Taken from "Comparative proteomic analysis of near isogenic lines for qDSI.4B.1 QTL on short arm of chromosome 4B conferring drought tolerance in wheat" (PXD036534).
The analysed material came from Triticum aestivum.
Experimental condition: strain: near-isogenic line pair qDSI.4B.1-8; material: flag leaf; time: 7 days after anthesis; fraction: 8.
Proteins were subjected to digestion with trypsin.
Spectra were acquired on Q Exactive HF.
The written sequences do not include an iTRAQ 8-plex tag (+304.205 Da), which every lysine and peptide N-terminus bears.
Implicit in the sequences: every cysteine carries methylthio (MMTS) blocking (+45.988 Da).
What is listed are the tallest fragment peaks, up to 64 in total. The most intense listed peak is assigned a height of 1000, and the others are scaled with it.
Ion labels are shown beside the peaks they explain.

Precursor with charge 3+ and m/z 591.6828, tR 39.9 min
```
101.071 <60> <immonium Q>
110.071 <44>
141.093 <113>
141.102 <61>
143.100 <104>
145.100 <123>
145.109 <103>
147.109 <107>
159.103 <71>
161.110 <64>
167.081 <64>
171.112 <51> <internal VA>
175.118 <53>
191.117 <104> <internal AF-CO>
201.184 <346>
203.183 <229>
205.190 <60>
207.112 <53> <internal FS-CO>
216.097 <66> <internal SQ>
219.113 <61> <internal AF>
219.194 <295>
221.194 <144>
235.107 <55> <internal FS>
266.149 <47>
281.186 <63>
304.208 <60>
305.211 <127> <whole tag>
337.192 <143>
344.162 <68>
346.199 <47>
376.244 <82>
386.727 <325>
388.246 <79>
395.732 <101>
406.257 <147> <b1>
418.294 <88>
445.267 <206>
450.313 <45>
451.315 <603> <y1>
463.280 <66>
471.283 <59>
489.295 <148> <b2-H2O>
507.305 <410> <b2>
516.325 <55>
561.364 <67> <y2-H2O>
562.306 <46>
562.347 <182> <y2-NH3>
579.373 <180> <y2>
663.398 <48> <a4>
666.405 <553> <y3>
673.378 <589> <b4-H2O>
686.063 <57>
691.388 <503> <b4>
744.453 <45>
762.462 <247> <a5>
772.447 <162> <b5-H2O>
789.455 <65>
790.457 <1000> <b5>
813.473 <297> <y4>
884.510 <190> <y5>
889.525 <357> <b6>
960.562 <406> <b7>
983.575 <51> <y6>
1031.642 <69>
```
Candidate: TTPSVVAFSQK
Conf.: confident
PTMs: only the fixed ones | Molecular formula: C66[13C]14H133N19[15N]2O23 | Share of listed intensity explained: 64% | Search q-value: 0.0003